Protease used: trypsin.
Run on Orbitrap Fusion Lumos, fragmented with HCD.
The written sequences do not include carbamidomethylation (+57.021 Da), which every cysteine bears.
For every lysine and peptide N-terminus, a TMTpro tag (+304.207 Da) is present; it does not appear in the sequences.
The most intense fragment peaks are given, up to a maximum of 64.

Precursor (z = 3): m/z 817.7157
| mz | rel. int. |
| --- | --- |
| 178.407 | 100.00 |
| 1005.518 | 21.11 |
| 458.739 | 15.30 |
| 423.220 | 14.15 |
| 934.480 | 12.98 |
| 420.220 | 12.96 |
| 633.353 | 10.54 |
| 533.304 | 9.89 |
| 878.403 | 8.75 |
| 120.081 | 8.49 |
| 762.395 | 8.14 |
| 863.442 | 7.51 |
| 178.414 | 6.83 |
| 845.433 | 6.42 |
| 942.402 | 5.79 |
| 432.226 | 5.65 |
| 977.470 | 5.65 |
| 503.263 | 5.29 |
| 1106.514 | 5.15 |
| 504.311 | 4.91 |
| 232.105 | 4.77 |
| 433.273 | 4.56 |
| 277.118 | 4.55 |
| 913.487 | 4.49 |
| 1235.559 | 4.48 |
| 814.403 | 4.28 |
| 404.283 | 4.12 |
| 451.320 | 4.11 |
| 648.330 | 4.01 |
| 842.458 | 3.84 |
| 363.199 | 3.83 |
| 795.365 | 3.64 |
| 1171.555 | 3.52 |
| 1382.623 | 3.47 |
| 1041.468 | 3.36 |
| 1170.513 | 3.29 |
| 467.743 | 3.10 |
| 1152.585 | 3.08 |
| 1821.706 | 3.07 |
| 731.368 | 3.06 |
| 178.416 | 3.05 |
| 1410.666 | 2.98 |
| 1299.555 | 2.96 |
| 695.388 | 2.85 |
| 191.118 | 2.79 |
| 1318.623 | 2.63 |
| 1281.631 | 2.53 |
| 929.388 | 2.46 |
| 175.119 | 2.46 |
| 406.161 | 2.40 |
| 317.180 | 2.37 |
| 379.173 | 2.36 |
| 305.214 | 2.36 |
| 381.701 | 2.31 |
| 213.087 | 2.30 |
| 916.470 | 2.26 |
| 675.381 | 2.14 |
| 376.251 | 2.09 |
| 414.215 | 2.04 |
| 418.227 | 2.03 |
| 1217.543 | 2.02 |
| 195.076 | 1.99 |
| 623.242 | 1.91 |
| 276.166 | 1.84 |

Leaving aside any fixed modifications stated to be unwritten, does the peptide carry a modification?
Yes, the peptide is modified: oxidation on M12 and oxidation on M13.

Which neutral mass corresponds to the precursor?
(m/z − 1.00728) × 3 = 2450.125 Da.

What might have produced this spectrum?
QAEETAAFEEVM[Oxidation]M[Oxidation]DIGSTR - 99%

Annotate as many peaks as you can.
120.081 (F immonium), 175.119 (y1), 276.166 (y2), 305.214 (whole tag), 363.199 (y3), 406.161 (internal-FEE), 420.220 (y4), 433.273 (b1), 504.311 (b2), 533.304 (y5), 633.353 (b3), 648.330 (y6), 731.368 (y7-CH4SO), 762.395 (b4), 795.365 (y7), 845.433 (b5-H2O), 863.442 (b5), 878.403 (y8-CH4SO), 916.470 (b6-H2O), 934.480 (b6), 942.402 (y8), 977.470 (y9-CH4SO), 1005.518 (b7), 1041.468 (y9), 1106.514 (y10-CH4SO), 1152.585 (b8), 1170.513 (y10), 1235.559 (y11-CH4SO), 1281.631 (b9), 1299.555 (y11), 1382.623 (y12-CH4SO), 1410.666 (b10)

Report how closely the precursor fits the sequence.
The m/z calculates to 817.7161, so the error is -0.5 ppm.

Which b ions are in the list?
b1, b2, b3, b4, b5, b6, b7, b8, b9 and b10.

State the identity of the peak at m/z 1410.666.
m/z 1410.666 corresponds to b10, i.e. the first 10 residues (QAEETAAFEE), charge 1+.

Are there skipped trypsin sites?
Missed cleavages: none.